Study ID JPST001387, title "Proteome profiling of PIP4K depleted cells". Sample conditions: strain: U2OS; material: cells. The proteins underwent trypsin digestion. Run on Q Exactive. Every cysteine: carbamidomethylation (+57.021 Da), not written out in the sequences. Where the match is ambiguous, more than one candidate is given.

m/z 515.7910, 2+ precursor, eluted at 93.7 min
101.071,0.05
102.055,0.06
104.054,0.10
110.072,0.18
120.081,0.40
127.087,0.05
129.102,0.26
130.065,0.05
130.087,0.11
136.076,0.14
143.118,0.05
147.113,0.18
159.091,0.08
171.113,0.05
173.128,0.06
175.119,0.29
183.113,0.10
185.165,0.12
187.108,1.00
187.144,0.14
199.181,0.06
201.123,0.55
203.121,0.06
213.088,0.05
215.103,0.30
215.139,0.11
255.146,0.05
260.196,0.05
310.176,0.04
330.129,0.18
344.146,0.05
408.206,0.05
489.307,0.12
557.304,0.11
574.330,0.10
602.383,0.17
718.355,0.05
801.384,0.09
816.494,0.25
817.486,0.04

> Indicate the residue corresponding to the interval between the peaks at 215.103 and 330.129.
Taking the difference yields 115.026, in agreement with aspartate (D), residue mass 115.027.

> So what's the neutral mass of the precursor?
Neutral mass: 1029.567 Da; formula: (m/z − 1.00728) × 2.

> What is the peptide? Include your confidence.
1. DVDVLSAALK, 0.99

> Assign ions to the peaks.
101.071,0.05 none
102.055,0.06 none
104.054,0.10 none
110.072,0.18 none
120.081,0.40 none
127.087,0.05 none
129.102,0.26 y1-H2O
130.065,0.05 none
130.087,0.11 y1-NH3
136.076,0.14 none
143.118,0.05 none
147.113,0.18 y1
159.091,0.08 none
171.113,0.05 none
173.128,0.06 none
175.119,0.29 none
183.113,0.10 none
185.165,0.12 none
187.108,1.00 a2
187.144,0.14 none
199.181,0.06 none
201.123,0.55 none
203.121,0.06 none
213.088,0.05 none
215.103,0.30 b2
215.139,0.11 none
255.146,0.05 none
260.196,0.05 y2
310.176,0.04 none
330.129,0.18 b3
344.146,0.05 none
408.206,0.05 none
489.307,0.12 y5
557.304,0.11 none
574.330,0.10 none
602.383,0.17 y6
718.355,0.05 none
801.384,0.09 none
816.494,0.25 y8
817.486,0.04 none

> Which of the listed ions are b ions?
b2 and b3.

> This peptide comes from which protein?
Mitochondrial potassium channel (CCDC51, Q96ER9), residues 295 to 304.

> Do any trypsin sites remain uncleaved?
The peptide contains none.